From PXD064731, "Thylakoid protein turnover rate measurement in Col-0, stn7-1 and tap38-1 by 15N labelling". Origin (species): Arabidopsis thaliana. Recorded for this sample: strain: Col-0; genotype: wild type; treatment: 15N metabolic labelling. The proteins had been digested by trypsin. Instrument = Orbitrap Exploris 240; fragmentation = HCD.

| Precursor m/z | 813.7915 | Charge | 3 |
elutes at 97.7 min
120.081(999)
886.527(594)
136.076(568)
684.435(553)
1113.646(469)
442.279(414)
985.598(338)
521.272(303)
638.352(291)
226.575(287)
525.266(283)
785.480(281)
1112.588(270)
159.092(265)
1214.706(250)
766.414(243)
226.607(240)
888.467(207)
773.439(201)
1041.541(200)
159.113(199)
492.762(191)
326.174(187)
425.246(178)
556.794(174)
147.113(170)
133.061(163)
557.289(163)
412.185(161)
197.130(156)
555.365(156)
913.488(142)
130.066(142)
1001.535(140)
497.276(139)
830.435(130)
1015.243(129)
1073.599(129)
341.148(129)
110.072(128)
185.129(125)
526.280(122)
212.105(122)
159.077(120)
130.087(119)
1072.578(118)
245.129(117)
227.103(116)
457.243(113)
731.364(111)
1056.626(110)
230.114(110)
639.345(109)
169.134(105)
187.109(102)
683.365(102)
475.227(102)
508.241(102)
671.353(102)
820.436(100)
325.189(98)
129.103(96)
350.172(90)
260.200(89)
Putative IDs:
  PENALIGAFAGALTGAVTTPLDVIK, probability 99%
Modified residues: none
Molecular formula: C111H183N27O34
Monoisotopic mass: 2438.3421 Da
Precursor error: +4.3 ppm
Matched intensity: 53%
Cleavages seen: 18 of 24
Neutral mass: 2438.353 Da
Peptide ends: one end was not made by the enzyme
Residues whose order the peaks leave open: P1-E2, G7-A8, A10-G11, P20-V23
Identified fragments:
120.081(999) <imm(F)>
886.527(594) <y8>
136.076(568) <unassigned>
684.435(553) <y6>
1113.646(469) <y11>
442.279(414) <unassigned>
985.598(338) <y9>
521.272(303) <unassigned>
638.352(291) <b6>
226.575(287) <unassigned>
525.266(283) <b5>
785.480(281) <y7>
1112.588(270) <b12>
159.092(265) <unassigned>
1214.706(250) <y12>
766.414(243) <b8>
226.607(240) <unassigned>
888.467(207) <unassigned>
773.439(201) <unassigned>
1041.541(200) <b11>
159.113(199) <unassigned>
492.762(191) <unassigned>
326.174(187) <int PLD>
425.246(178) <unassigned>
556.794(174) <unassigned>
147.113(170) <y1>
133.061(163) <unassigned>
557.289(163) <unassigned>
412.185(161) <b4>
197.130(156) <unassigned>
555.365(156) <unassigned>
913.488(142) <b9>
130.066(142) <unassigned>
1001.535(140) <unassigned>
497.276(139) <a5>
830.435(130) <unassigned>
1015.243(129) <unassigned>
1073.599(129) <unassigned>
341.148(129) <b3>
110.072(128) <unassigned>
185.129(125) <int AL>
526.280(122) <unassigned>
212.105(122) <int TGA-18>
159.077(120) <int TG>
130.087(119) <y1-17>
1072.578(118) <unassigned>
245.129(117) <unassigned>
227.103(116) <b2>
457.243(113) <unassigned>
731.364(111) <unassigned>
1056.626(110) <y10>
230.114(110) <int TGA>
639.345(109) <unassigned>
169.134(105) <unassigned>
187.109(102) <unassigned>
683.365(102) <unassigned>
475.227(102) <unassigned>
508.241(102) <b5-17>
671.353(102) <unassigned>
820.436(100) <unassigned>
325.189(98) <unassigned>
129.103(96) <y1-18>
350.172(90) <unassigned>
260.200(89) <y2>